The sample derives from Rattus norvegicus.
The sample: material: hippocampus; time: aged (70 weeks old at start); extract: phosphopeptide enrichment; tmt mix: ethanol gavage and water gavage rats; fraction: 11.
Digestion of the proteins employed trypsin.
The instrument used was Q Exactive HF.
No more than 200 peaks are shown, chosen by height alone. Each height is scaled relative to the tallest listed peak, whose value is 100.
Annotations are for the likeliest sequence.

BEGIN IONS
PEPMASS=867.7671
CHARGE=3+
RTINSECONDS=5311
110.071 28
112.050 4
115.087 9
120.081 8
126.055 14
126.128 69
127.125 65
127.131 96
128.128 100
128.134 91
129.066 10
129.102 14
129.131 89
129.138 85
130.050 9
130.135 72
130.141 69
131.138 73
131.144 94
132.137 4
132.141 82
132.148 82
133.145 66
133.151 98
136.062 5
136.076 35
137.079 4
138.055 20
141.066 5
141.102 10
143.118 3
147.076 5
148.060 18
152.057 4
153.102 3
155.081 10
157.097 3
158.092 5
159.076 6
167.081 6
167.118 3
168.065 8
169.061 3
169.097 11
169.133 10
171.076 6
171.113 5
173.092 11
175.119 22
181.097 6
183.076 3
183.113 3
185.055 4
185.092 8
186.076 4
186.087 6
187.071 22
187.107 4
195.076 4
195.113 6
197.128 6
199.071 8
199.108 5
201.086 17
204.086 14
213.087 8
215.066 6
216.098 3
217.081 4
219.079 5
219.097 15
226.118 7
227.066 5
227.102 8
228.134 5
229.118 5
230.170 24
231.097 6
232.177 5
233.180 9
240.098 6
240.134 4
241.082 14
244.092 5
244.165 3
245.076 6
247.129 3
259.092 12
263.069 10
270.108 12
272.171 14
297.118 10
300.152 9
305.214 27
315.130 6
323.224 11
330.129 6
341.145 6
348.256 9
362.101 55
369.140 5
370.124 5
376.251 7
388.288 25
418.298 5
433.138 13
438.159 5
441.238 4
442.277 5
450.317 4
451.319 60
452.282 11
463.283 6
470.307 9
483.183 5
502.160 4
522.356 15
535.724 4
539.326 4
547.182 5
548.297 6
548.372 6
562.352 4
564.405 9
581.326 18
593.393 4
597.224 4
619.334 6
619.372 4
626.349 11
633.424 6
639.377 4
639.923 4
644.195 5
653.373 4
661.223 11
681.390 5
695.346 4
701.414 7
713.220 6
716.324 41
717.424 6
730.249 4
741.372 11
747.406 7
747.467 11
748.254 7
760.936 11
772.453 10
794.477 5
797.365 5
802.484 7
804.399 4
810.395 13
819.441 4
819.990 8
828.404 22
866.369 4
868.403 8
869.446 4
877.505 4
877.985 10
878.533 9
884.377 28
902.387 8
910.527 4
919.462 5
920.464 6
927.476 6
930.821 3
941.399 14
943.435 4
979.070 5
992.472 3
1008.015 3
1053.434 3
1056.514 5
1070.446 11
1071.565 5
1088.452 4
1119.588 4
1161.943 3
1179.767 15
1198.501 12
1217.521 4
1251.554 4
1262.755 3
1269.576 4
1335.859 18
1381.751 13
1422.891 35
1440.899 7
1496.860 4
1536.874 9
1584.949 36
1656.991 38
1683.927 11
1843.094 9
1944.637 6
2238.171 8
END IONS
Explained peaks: 451.32 is y(1) +K[TMTpro] | 564.41 is y(2) +L | 639.38 is y(5)(2+) +K[TMTpro]NS[Phospho] | 717.42 is y(7)(2+) +GV | 760.94 is y(8)(2+) +S | 1683.93 is y(9) +Y | 877.99 is y(10)(2+) +A | 747.41 is y(15)(3+) | 215.07 is b(2) +[Acetyl]-GD | 362.10 is b(3) +M[Oxidation] | 433.14 is b(4) +A | 547.18 is b(5) +N | 661.22 is b(6) +N | 748.25 is b(7) +S | 633.42 is y(3)-H3PO4 | 747.47 is y(4)-H3PO4 | 1179.77 is y(5)-H3PO4 | 639.92 is y(6)-H3PO4(2+) | 1335.86 is y(7)-H3PO4 | 1422.89 is y(8)-H3PO4 | 1656.99 is y(10)-H3PO4 | 878.53 is y(11)-H3PO4(2+) | 1843.09 is y(12)-H3PO4 | 979.07 is y(13)-H3PO4(2+) | 369.14 is b(4)-CH4SO | 483.18 is b(5)-CH4SO | 597.22 is b(6)-CH4SO | 644.20 is b(6)-NH3 | 730.25 is b(7)-H2O | 187.07 is a(2) | 136.08 is imm(Y) | 305.21 is intact tag | 126.13 is reporter | 127.13 is reporter | 127.13 is reporter | 128.13 is reporter | 128.13 is reporter | 129.13 is reporter | 129.14 is reporter | 130.14 is reporter | 130.14 is reporter | 131.14 is reporter | 131.14 is reporter | 132.14 is reporter | 132.14 is reporter | 132.15 is reporter | 133.15 is reporter | 133.15 is reporter | 137.08 is imm(Y) isotope
Ranked matches:
1) [Acetyl]-GDM[Oxidation]ANNSVAYSGVK[TMTpro]NS[Phospho]LK[TMTpro] (99%)
Elemental formula: C95[13C]14H180N25[15N]4O39PS
Calculated mass: 2600.2803 Da
Precursor error: -0.3 ppm
Bonds covered: 13 of 17
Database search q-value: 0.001
Residues whose order the peaks leave open: G1-D2, G12-V13, K14-S16